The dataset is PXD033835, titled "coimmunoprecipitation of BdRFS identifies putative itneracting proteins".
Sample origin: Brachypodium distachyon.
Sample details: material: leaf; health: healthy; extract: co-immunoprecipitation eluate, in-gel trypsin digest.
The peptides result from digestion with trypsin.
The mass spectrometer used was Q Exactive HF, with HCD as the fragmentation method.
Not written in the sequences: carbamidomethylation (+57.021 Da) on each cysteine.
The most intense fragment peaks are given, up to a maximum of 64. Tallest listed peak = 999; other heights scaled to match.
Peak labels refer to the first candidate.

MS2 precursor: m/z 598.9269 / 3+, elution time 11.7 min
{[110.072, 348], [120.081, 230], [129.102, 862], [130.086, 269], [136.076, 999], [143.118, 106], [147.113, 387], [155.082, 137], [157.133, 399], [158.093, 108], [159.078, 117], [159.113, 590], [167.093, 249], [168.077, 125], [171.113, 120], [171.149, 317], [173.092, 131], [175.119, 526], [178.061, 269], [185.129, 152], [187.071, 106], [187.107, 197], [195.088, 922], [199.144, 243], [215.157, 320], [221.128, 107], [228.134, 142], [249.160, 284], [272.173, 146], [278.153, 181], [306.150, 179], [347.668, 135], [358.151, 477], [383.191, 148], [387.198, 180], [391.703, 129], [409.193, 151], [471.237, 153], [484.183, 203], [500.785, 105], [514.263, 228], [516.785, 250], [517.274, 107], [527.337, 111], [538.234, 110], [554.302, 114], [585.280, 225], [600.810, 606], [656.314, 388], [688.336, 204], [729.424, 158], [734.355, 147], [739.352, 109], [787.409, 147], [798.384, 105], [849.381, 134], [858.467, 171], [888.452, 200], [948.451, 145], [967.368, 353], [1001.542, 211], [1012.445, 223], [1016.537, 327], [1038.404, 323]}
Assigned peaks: imm. H 110.072, y1-H2O 129.102, y1-NH3 130.086, imm. Y 136.076, y1 147.113, a2 167.093, b2 195.088, y2 278.153, b3 358.151, y3 409.193, b4 471.237, y8²⁺ 484.183, y4 538.234, b5 585.280, b6 656.314, b7-H2O 739.352, y8 967.368, y9 1038.404
Call: GHYLNATAGT(-h2o)CEEMMK
Reliability: 0.45
Lower-ranked matches: GHYLNATAGTCE(-h2o)EMMK 0.40